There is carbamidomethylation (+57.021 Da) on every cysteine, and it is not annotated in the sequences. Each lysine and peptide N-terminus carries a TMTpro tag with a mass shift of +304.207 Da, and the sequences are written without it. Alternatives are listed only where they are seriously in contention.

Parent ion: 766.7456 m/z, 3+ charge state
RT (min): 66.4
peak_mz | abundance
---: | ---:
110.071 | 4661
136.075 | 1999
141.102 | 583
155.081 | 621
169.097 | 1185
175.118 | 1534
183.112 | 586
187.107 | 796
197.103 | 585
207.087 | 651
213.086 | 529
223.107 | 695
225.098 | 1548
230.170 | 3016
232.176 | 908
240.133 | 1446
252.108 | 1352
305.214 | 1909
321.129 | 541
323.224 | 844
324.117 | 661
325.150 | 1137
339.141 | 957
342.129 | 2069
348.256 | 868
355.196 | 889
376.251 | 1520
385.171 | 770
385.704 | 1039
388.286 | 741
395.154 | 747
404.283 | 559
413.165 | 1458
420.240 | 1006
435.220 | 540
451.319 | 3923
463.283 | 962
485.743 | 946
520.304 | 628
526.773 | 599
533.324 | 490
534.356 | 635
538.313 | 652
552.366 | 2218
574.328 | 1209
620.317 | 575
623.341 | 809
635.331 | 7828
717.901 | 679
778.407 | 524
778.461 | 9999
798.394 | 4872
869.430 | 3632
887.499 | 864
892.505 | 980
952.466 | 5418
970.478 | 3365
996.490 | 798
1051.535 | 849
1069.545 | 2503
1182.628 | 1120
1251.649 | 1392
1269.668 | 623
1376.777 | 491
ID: ASGN(deam)YATVISHNPETK (prob. 99%)
Mods: deamidation on N4 | Formula: C88[13C]14H162N22[15N]4O33 | Error: +0.0 ppm | Stretches of unproven order: P13-E14
Marked peaks: 110.071: imm. H | 136.075: imm. Y | 197.103: internal SH-CO | 207.087: internal SH-H2O | 225.098: internal SH | 252.108: internal HN | 305.214: cleaved tag | 321.129: internal SHN-H2O | 339.141: internal SHN | 348.256: a1 | 376.251: b1 | 435.220: internal YATV | 451.319: y1 | 463.283: b2 | 520.304: b3 | 534.356: y2-H2O | 552.366: y2 | 635.331: b4 | 778.461: y4 | 798.394: b5 | 869.430: b6 | 892.505: y5 | 952.466: b7-H2O | 970.478: b7 | 1051.535: b8-H2O | 1069.545: b8 | 1182.628: b9 | 1251.649: b10-H2O | 1269.668: b10

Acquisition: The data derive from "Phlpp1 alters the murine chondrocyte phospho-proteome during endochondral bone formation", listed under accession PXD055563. The biological material was derived from Mus musculus. Digested with trypsin. Run on Orbitrap Fusion Lumos.